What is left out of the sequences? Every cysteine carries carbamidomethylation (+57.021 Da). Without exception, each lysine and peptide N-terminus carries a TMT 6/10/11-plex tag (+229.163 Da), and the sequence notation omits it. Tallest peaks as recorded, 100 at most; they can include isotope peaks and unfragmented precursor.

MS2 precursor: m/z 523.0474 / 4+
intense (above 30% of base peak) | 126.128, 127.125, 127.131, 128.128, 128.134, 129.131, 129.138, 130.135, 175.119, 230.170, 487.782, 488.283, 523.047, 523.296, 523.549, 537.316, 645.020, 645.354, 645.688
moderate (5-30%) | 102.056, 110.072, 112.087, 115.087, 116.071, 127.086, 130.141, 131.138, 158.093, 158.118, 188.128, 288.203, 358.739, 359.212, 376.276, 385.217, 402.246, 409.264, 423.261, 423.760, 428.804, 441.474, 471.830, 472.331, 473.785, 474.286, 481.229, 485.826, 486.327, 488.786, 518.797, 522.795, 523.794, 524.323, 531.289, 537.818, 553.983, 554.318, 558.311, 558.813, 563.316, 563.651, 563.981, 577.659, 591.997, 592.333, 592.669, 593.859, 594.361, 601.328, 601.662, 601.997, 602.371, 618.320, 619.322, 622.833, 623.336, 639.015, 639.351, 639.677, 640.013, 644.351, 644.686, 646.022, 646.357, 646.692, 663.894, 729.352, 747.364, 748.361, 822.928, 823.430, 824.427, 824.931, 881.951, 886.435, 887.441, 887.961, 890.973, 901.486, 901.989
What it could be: {"EKEEVIRESENIR": "99%"}
Modified residues: only the fixed ones
Formula: C83[13C]8H155N23[15N]2O30
Explained intensity: 72%
Bond coverage: 12 of 12
Neutral mass: 2088.160 Da
Annotation:
102.056	E immonium
112.087	R-NH3 immonium
126.128	reporter
127.125	reporter
127.131	reporter
128.128	reporter
128.134	reporter
129.131	reporter
129.138	reporter
130.135	reporter
130.141	reporter
131.138	reporter
158.093	y1-NH3
175.119	y1
230.170	whole tag
288.203	y2
358.739	b2^2
359.212	b1
385.217	y3-NH3
402.246	y3
423.261	b3^2
423.760	b3^2 13C
487.782	b4^2
488.283	b4^2 13C
488.786	b4^2 13C2
523.047	prec^4
523.296	prec^4 13C
523.549	prec^4 13C2
531.289	y4
537.316	b5^2
537.818	b5^2 13C
558.311	y9^2
558.813	y9^2 13C
563.316	b10^3
563.651	b10^3 13C
563.981	b10^3 13C2
577.659	y12^3
593.859	b6^2
594.361	b6^2 13C
601.328	b11^3
601.662	b11^3 13C
601.997	b11^3 13C2
618.320	y5
619.322	y5 13C
622.833	y10^2
623.336	y10^2 13C
729.352	y6-H2O
747.364	y6
748.361	y6 13C
886.435	y7-NH3
887.441	y7-NH3 13C
901.486	b11^2
901.989	b11^2 13C

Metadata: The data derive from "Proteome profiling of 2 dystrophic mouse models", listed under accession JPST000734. Biological source: Mus musculus. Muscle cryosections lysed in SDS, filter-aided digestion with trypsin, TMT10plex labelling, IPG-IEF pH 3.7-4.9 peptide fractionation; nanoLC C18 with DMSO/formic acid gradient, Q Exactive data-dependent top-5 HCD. Conditions of this sample: strain: C57BL/6 background; material: tibialis anterior muscle; health: mixed: healthy and Duchenne muscular dystrophy models; time: 16 weeks of age; multiplexed genotypes: wild type, mdx, mdx52 (3 mice each); fraction: IEF fraction 59. Cleaved with trypsin. The instrument in this experiment was Q Exactive; ions were fragmented by HCD.